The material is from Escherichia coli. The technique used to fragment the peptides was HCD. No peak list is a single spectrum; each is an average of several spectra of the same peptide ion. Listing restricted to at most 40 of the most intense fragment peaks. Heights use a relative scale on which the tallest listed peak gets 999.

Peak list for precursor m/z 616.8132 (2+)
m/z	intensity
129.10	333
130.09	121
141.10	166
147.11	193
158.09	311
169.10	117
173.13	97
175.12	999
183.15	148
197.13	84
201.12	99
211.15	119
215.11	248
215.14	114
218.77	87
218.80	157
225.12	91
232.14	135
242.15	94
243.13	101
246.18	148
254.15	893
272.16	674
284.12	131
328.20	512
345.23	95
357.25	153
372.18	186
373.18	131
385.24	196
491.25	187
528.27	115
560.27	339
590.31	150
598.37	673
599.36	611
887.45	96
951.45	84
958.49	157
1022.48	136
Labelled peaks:
y1 +K 147.11
y4 +TNE 491.25
y5 +V 590.31
y8 +DM[+15.9949]V 951.45
y9 +A 1022.48
y10^2 +P 560.27
b2 +LP 211.15
y1-18 129.10
y1-17 130.09
y3-17 373.18
y8-64 887.45
y9-64 958.49
y10-64^2 528.27
a2 183.15
Sequences that fit:
1. LPADM[+15.9949]VVTNEK, probability 0.99
Modified residues: oxidation on M5
Molecular formula: C52H89N13O19S
Calculated monoisotopic mass: 1231.6118 Da
Backbone bonds with an ion: 6 of 10
Protein match: Periplasmic nitrate reductase (napA, P33937)
Protein's organism: Escherichia coli
Residues whose order the peaks leave open: D4-V6, T8-E10